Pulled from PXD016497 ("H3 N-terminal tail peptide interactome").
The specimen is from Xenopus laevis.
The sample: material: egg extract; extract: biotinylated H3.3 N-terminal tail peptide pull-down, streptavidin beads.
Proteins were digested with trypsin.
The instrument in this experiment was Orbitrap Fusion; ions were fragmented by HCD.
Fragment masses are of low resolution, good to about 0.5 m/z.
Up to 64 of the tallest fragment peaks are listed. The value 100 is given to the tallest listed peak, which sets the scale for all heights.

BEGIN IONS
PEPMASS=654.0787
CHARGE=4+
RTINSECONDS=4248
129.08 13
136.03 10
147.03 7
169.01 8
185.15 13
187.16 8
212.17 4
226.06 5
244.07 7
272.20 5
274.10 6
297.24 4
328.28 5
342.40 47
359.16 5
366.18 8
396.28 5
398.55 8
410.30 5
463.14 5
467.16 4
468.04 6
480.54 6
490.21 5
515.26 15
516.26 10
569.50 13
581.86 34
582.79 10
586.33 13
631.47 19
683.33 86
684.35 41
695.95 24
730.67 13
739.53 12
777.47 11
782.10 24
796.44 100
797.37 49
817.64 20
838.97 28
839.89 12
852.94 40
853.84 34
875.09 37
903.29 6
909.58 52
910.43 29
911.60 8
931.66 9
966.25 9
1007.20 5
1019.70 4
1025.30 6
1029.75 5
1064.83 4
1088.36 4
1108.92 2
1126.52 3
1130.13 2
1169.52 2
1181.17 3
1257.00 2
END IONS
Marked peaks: a1 at 129.08, a2 at 244.07, b2 at 272.20, y7++ at 342.40, y3 at 359.16, y5 at 515.26, b9++ at 581.86, y6 at 586.33, b10++ at 631.47, y7 at 683.33, y7 M+1 at 684.35, b11++ at 695.95, b12-H2O++ or b12-NH3++ at 730.67, b12++ at 739.53, y8 at 796.44, y8 M+1 at 797.37, b14++ at 852.94, y9 at 909.58, y9 M+1 at 910.43, b16++ at 966.25
Rank 1: RDREMEDDDVESNLLLPAGVALR - 99%
Molecular formula: C108H181N33O40S
Calculated mass: 2612.2864 Da
Mass error: -0.3 ppm
Neutral mass: 2612.286 Da
Order taken from the database: R1-D2, R3-D9, N13-L14, G19-V20, A21-R23